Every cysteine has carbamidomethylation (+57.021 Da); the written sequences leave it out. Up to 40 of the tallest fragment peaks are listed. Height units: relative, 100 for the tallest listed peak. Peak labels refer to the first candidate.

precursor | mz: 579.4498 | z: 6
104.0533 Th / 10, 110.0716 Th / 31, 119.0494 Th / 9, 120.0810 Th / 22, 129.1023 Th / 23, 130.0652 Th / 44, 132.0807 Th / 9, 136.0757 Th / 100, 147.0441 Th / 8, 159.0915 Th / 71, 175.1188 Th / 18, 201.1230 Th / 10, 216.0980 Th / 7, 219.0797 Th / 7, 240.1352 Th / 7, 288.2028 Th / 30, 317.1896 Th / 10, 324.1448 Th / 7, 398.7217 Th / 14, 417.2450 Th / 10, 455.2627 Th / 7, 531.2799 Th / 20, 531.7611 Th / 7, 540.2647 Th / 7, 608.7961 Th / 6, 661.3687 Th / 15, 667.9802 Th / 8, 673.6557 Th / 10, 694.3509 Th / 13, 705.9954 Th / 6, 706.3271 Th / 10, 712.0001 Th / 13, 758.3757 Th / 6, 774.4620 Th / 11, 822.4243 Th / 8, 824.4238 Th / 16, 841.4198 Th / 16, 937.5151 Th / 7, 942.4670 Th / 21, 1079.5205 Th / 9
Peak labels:
175.1188 y1
288.2028 y2
417.2450 y3
694.3509 y5
841.4198 y6
942.4670 y7
1079.5205 y8
540.2647 y8(2+)
608.7961 y9(2+)
758.3757 y11(2+)
822.4243 y12(2+)
673.6557 y15(3+)
712.0001 y16(3+)
824.4238 b7
937.5151 b8
216.0980 internal-TN
324.1448 internal-WH
661.3687 internal-PIE[Methyl]HGI
104.0533 M immonium
110.0716 H immonium
120.0810 F immonium
136.0757 Y immonium
159.0915 W immonium
Leading candidate: YPIE[Methyl]HGIITNWDDMEKIWHHTFYNELR
Confidence in the match: 0.80
Observed mass: 3470.655 Da

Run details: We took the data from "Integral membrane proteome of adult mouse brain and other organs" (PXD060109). The sample is from Mus musculus. Conditions of this sample: genotype: wild type; material: bladder; extract: integral membrane fraction (carbonate-extracted); time: adult. The proteins underwent trypsin digestion.